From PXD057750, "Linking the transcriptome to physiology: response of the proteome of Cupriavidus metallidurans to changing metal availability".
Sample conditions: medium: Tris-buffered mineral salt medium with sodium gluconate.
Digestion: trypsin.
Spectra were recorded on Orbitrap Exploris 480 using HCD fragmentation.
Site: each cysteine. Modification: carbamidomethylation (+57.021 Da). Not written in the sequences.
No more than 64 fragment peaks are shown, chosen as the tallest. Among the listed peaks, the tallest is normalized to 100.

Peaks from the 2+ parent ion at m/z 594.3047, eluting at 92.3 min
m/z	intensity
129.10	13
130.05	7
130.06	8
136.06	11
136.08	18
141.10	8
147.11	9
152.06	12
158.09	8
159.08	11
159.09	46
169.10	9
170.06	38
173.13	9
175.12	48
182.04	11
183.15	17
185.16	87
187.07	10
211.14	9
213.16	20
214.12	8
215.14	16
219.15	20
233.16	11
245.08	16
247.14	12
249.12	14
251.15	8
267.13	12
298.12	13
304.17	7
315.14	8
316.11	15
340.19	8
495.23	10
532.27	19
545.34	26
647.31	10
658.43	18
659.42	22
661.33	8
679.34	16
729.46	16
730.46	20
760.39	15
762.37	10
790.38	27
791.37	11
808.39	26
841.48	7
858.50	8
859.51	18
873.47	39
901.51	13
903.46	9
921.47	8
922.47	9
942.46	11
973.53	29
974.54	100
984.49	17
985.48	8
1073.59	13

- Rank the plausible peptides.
  WQLLDVEER, 99%

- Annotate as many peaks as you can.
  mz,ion
175.12,y(1)
532.27,y(4)
647.31,y(5)
760.39,y(6)
873.47,y(7)
315.14,b(2)
158.09,y(1)-NH3
984.49,y(8)-NH3
298.12,b(2)-NH3
159.09,immonium W
Probable second peptide in the scan: LVDEALGLSLR/2 at m/z 593.35, with b(2) 213.16, y(5) 545.34, y(6) 658.43, y(7) 729.46, y(8) 858.50, y(9) 973.53